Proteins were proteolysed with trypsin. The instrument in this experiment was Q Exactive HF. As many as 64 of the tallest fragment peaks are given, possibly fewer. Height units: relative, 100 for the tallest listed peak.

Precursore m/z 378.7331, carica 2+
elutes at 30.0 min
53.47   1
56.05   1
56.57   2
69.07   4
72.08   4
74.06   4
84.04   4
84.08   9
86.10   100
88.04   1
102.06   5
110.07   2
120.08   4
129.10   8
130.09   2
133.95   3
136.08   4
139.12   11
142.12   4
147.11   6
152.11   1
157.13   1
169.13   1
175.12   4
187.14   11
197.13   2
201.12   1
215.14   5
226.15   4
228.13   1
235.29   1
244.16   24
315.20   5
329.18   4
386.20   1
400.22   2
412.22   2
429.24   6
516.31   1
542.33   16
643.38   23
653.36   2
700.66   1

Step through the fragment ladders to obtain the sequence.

Charge 2+ and m/z 378.7331 put the neutral mass of the precursor at 755.452 Da.

Starting from water plus a proton (19.018), the y series reads from the C-terminus:
y1 147.11: +128.09 = K
y2 244.16: +97.05 = P
y3 315.20: +71.04 = A
y4 429.24: +114.04 = N
y5 542.33: +113.09 = L/I
y6 643.38: +101.05 = T
Subtract the last y ion from the whole peptide (MH+): 113.08 = L/I

The peptide comes out as ITLNAPK, calculated mass 755.454 Da. Telling L from I takes more than these masses.

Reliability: firm
Interpreted peaks:
74.06 imm(T)
84.08 imm(K-NH3)
86.10 imm(L/I)
129.10 y1-H2O
130.09 y1-NH3
147.11 y1
187.14 a2
197.13 b2-H2O
215.14 b2
226.15 y2-H2O
228.13 int(LN)
244.16 y2
315.20 y3
329.18 int(TLN)
400.22 int(TLNA)
412.22 y4-NH3
429.24 y4
542.33 y5
643.38 y6